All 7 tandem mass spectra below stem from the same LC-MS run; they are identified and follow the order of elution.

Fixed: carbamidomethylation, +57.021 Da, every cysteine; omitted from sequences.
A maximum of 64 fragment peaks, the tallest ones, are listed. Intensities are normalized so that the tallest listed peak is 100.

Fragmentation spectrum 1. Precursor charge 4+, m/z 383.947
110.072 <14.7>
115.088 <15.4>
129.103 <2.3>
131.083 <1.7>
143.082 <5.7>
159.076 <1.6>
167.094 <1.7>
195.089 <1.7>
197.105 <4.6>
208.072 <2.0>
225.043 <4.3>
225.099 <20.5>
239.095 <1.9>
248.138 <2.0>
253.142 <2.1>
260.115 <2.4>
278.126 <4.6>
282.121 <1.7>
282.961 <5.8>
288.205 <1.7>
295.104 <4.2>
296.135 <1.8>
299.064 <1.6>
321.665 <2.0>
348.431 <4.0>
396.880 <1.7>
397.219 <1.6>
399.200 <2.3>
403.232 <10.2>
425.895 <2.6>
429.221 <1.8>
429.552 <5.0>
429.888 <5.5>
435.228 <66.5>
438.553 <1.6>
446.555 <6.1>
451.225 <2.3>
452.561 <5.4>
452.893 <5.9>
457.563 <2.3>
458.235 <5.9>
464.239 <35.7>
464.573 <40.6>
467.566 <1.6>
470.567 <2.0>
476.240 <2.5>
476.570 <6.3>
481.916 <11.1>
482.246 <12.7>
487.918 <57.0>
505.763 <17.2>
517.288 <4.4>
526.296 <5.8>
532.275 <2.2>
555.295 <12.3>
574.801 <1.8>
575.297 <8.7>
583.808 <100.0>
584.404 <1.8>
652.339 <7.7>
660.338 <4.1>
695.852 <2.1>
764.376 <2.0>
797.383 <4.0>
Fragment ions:
  403.232 y(3) +LRD
  532.275 y(4) +E
  660.338 y(5) +Q
  399.200 y(6)++ +H
  505.763 y(8)++ +GR
  555.295 y(9)++ +V
  583.808 y(10)++ +G
  652.339 y(11)++ +H
  435.228 y(11)+++
  695.852 y(12)++ +S
  464.239 y(12)+++
  348.431 y(12)++++
  487.918 y(13)+++ +A
  143.082 b(2) +AA
  321.665 y(5)-H2O++
  574.801 y(10)-H2O++
  575.297 y(10)-NH3++
  115.088 a(2)
  131.083 int(AS-CO)
  159.076 int(AS)
  167.094 int(HG-CO)
  195.089 int(HG)
  197.105 int(SH-CO)
  225.099 int(SH)
  278.126 int(ASH-H2O)
  282.121 int(SHG)
  296.135 int(ASH)
  110.072 imm H
  464.573 y(12)+++ isotope
Assignment: AASHGVGRHQELRD (confidence 0.99)

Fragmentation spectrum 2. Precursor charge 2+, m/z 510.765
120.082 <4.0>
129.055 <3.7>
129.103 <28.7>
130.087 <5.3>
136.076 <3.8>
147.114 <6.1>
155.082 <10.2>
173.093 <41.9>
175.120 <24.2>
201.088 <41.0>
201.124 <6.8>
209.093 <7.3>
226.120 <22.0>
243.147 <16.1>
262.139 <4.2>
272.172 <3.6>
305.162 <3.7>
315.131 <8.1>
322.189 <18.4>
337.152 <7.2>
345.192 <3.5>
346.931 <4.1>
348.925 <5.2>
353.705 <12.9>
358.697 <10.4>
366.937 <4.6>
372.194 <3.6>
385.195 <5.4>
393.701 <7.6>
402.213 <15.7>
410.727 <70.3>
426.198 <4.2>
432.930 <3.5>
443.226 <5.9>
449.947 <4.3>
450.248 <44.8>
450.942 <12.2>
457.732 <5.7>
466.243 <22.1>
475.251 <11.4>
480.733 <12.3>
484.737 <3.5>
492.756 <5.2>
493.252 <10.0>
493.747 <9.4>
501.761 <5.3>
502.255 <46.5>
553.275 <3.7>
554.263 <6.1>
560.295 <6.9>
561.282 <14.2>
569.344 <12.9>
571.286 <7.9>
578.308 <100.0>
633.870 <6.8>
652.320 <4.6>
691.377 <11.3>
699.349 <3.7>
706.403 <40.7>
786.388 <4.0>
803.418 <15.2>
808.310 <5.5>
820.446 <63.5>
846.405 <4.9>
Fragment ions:
  175.120 y(1) +R
  322.189 y(2) +F
  450.248 y(3) +Q
  578.308 y(4) +Q
  706.403 y(5) +K
  353.705 y(5)++
  820.446 y(6) +N
  410.727 y(6)++
  475.251 y(7)++ +E
  201.088 b(2) +AE
  315.131 b(3) +N
  443.226 b(4) +K
  571.286 b(5) +Q
  699.349 b(6) +Q
  305.162 y(2)-NH3
  560.295 y(4)-H2O
  561.282 y(4)-NH3
  345.192 y(5)-NH3++
  803.418 y(6)-NH3
  402.213 y(6)-NH3++
  466.243 y(7)-H2O++
  426.198 b(4)-NH3
  553.275 b(5)-H2O
  554.263 b(5)-NH3
  173.093 a(2)
  501.761 precursor-H2O++
  502.255 precursor-NH3++
  243.147 int(NK)
  120.082 imm F
Assignment: AENKQQFR (confidence 0.99)

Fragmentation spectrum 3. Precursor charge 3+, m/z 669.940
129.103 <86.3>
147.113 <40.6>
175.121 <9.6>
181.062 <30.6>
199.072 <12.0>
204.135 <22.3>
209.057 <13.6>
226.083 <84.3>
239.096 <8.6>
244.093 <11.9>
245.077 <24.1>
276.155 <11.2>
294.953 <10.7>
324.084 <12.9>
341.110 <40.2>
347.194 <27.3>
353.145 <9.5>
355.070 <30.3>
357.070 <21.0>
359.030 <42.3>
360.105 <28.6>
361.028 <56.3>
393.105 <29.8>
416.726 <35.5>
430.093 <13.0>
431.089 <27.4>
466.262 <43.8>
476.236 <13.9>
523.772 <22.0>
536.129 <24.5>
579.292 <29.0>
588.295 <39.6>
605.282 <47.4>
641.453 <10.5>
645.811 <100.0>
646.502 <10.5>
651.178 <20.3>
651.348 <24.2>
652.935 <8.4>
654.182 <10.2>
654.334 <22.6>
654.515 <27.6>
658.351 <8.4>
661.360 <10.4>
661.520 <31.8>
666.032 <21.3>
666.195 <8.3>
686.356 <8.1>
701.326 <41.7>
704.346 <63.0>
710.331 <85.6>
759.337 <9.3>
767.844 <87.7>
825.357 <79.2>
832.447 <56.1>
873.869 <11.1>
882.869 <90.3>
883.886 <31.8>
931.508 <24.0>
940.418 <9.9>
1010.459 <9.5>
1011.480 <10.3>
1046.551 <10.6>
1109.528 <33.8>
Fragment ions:
  147.113 y(1) +K
  276.155 y(2) +E
  347.194 y(3) +A
  476.236 y(4) +E
  605.282 y(5) +E
  704.346 y(6) +V
  832.447 y(7) +K
  416.726 y(7)++
  931.508 y(8) +V
  466.262 y(8)++
  1046.551 y(9) +D
  523.772 y(9)++
  588.295 y(10)++ +E
  645.811 y(11)++ +D
  710.331 y(12)++ +E
  767.844 y(13)++ +D
  825.357 y(14)++ +D
  882.869 y(15)++ +D
  244.093 b(2) +EN
  129.103 y(1)-H2O
  579.292 y(10)-H2O++
  701.326 y(12)-H2O++
  759.337 y(13)-NH3++
  873.869 y(15)-H2O++
  226.083 b(2)-H2O
  341.110 b(3)-H2O
  245.077 int(DE)
  360.105 int(DDE)
Assignment: ENDDDEDEDVKVEEAEK (confidence 0.90)

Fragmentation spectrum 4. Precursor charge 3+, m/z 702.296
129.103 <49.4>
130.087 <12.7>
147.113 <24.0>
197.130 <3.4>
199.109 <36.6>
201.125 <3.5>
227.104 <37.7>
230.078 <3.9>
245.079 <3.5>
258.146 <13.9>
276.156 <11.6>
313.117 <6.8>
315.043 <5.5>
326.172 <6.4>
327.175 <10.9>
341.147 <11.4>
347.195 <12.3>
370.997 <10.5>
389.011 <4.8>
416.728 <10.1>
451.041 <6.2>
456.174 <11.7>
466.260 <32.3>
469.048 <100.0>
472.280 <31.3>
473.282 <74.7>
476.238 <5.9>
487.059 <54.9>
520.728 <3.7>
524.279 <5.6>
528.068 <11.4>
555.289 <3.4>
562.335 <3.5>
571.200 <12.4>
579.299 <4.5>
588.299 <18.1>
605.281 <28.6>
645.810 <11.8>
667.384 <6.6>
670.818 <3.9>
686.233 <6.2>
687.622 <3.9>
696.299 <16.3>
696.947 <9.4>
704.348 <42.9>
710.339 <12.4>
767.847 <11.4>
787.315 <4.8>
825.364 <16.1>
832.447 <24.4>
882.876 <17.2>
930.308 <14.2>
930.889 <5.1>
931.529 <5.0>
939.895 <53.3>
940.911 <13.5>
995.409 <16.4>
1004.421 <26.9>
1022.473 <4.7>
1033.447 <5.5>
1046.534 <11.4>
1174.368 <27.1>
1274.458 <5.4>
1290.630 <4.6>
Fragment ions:
  147.113 y(1) +K
  276.156 y(2) +E
  347.195 y(3) +A
  476.238 y(4) +E
  605.281 y(5) +E
  704.348 y(6) +V
  832.447 y(7) +K
  416.728 y(7)++
  931.529 y(8) +V
  466.260 y(8)++
  1046.534 y(9) +D
  588.299 y(10)++ +E
  1290.630 y(11) +D
  645.810 y(11)++
  710.339 y(12)++ +E
  767.847 y(13)++ +D
  825.364 y(14)++ +D
  882.876 y(15)++ +D
  939.895 y(16)++ +N
  1004.421 y(17)++ +E
  227.104 b(2) +PE
  341.147 b(3) +N
  456.174 b(4) +D
  571.200 b(5) +D
  686.233 b(6) +D
  930.308 b(8) +ED
  1174.368 b(10) +ED
  129.103 y(1)-H2O
  130.087 y(1)-NH3
  258.146 y(2)-H2O
  579.299 y(10)-H2O++
  930.889 y(16)-H2O++
  995.409 y(17)-H2O++
  199.109 a(2)
  696.299 precursor-H2O+++
  230.078 int(ND)
  245.079 int(DE)
Assignment: PENDDDEDEDVKVEEAEK (confidence 0.99)

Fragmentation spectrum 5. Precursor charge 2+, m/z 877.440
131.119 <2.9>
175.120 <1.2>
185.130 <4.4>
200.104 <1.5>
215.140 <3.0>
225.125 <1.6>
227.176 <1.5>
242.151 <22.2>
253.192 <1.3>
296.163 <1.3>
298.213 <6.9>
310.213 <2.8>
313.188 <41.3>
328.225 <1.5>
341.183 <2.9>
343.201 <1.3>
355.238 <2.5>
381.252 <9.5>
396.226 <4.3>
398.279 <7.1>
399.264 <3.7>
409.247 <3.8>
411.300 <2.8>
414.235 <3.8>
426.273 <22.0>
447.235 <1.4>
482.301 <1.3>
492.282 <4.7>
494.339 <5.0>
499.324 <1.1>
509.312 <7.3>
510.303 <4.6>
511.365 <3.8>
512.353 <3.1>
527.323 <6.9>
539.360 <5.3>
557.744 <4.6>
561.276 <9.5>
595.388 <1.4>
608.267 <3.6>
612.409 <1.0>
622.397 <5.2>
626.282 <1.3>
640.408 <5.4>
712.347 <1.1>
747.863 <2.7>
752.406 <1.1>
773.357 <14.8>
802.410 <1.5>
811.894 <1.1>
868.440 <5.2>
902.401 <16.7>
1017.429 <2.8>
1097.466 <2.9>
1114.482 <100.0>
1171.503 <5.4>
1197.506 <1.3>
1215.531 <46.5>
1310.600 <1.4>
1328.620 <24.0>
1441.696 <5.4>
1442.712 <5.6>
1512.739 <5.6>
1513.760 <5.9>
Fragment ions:
  175.120 y(1) +R
  447.235 y(4) +SQG
  561.276 y(5) +N
  773.357 y(7) +PD
  902.401 y(8) +E
  1017.429 y(9) +D
  1114.482 y(10) +P
  557.744 y(10)++
  1215.531 y(11) +T
  608.267 y(11)++
  1328.620 y(12) +L
  1441.696 y(13) +L
  1512.739 y(14) +A
  242.151 b(2) +LQ
  313.188 b(3) +A
  426.273 b(4) +L
  539.360 b(5) +L
  640.408 b(6) +T
  1310.600 y(12)-H2O
  712.347 y(13)-H2O++
  747.863 y(14)-H2O++
  811.894 y(15)-H2O++
  225.125 b(2)-NH3
  296.163 b(3)-NH3
  409.247 b(4)-NH3
  622.397 b(6)-H2O
  398.279 a(4)
  511.365 a(5)
  612.409 a(6)
  868.440 precursor-H2O++
  185.130 int(AL)
  200.104 int(QA)
  215.140 int(LT)
  227.176 int(LL)
  298.213 int(ALL)
  310.213 int(LLT-H2O)
  328.225 int(LLT)
  399.264 int(ALLT)
  1442.712 y(13) isotope
Assignment: LQALLTPDEPDNSQGR (confidence 0.99)

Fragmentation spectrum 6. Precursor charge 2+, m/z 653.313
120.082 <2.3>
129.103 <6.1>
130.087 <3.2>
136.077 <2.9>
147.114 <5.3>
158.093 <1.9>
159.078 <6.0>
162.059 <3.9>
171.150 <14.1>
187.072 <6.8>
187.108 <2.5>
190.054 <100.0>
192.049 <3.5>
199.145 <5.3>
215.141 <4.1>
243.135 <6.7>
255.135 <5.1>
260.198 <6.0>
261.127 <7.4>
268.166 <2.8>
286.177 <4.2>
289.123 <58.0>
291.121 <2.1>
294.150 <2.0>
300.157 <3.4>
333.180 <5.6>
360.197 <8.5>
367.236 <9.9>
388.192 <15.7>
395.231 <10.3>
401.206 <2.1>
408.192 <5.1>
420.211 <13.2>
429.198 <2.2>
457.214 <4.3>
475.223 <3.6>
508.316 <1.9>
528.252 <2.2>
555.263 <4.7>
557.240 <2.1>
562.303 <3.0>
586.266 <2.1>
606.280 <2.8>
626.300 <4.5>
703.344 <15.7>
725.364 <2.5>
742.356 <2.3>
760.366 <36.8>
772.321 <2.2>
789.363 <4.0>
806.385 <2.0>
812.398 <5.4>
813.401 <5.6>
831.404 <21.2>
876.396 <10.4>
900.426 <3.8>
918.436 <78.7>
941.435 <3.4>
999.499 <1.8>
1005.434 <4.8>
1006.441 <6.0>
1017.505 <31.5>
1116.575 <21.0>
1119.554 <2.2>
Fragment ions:
  147.114 y(1) +K
  333.180 y(3) +GE
  420.211 y(4) +S
  703.344 y(6) +PW
  760.366 y(7) +G
  831.404 y(8) +A
  918.436 y(9) +S
  1017.505 y(10) +V
  1116.575 y(11) +V
  190.054 b(1) +(ac)-M(ox)
  289.123 b(2) +V
  388.192 b(3) +V
  475.223 b(4) +S
  129.103 y(1)-H2O
  130.087 y(1)-NH3
  742.356 y(7)-H2O
  813.401 y(8)-H2O
  900.426 y(9)-H2O
  999.499 y(10)-H2O
  457.214 b(4)-H2O
  528.252 b(5)-H2O
  162.059 a(1)
  261.127 a(2)
  360.197 a(3)
  159.078 int(SA)
  171.150 int(VV-CO)
  187.072 int(GE)
  187.108 int(VS)
  199.145 int(VV)
  268.166 int(VVS-H2O)
  286.177 int(VVS)
  557.240 int(PWSGE)
Assignment: (ac)-M(ox)VVSAGPWSGEK (confidence 0.99)

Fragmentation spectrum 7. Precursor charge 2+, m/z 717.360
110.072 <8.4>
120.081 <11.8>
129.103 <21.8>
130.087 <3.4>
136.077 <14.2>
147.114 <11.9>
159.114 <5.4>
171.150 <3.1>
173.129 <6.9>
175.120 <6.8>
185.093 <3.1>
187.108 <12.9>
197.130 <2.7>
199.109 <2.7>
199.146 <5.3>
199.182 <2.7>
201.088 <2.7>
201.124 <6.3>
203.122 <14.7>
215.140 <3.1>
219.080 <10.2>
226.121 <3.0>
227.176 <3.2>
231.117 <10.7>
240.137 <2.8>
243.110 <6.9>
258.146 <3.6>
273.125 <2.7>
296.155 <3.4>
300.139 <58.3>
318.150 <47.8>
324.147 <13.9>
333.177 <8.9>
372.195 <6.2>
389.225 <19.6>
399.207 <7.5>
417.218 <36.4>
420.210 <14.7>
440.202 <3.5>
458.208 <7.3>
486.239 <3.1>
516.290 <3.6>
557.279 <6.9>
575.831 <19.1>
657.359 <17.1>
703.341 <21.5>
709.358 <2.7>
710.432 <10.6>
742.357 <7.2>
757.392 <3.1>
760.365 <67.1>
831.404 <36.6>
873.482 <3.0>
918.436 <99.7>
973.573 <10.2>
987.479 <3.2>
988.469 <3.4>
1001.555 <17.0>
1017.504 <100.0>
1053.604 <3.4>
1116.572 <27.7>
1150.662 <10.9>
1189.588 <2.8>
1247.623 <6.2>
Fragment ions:
  147.114 y(1) +K
  333.177 y(3) +GE
  420.210 y(4) +S
  703.341 y(6) +PW
  760.365 y(7) +G
  831.404 y(8) +A
  918.436 y(9) +S
  1017.504 y(10) +V
  1116.572 y(11) +V
  1247.623 y(12) +M
  187.108 b(2) +VS
  318.150 b(3) +M
  417.218 b(4) +V
  516.290 b(5) +V
  129.103 y(1)-H2O
  130.087 y(1)-NH3
  258.146 y(2)-H2O
  742.357 y(7)-H2O
  300.139 b(3)-H2O
  399.207 b(4)-H2O
  159.114 a(2)
  389.225 a(4)
  171.150 int(VV-CO)
  199.146 int(VV)
  203.122 int(MV-CO)
  219.080 int(SM)
  226.121 int(AGP)
  231.117 int(MV)
Assignment: VSMVVSAGPWSGEK (confidence 0.99)

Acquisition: Sample origin: Homo sapiens. The peptide ions were fragmented by HCD.